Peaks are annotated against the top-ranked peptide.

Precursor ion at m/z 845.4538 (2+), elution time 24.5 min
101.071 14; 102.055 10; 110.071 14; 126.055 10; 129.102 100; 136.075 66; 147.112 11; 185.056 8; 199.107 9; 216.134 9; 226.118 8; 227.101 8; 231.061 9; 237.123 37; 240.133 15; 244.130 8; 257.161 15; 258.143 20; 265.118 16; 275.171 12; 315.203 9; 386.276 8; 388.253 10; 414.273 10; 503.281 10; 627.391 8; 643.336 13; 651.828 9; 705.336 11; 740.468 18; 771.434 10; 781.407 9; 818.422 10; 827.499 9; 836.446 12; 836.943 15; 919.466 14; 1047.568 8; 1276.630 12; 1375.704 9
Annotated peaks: 101.071 imm Q; 129.102 y1-18; 147.112 y1; 199.107 b2-17; 216.134 b2; 257.161 y2-18; 258.143 y2-17; 275.171 y2; 315.203 b3; 386.276 a4; 388.253 y3; 414.273 b4; 503.281 y4; 643.336 b6; 651.828 b12^2; 705.336 y6; 771.434 b7; 781.407 y14^2; 818.422 y7; 836.446 parent-18^2; 836.943 parent-17^2; 919.466 y8; 1047.568 y9; 1276.630 y11; 1375.704 y12
Match: KSVVNDKTLSDDLQK
Match probability: 0.99
Mods: none | Monoisotopic mass: 1688.8945 Da | Error: -0.8 ppm | Share of listed intensity explained: 60% | Backbone bonds with an ion: 12 of 14 | Neutral mass: 1688.893 Da

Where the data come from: Taxonomy: Diaphorina citri. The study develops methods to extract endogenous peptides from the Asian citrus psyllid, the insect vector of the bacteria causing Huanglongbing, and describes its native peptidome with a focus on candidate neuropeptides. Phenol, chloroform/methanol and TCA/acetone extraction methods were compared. Peptides extracted with phenol, chloroform/methanol or TCA/acetone methods, separated by centrifugal ultrafiltration, desalted, and analysed by high-resolution LC-MS/MS on an Orbitrap Fusion Lumos. Was there a digestion step? No, the peptides were measured without protease treatment. For these measurements the instrument was Orbitrap Fusion Lumos.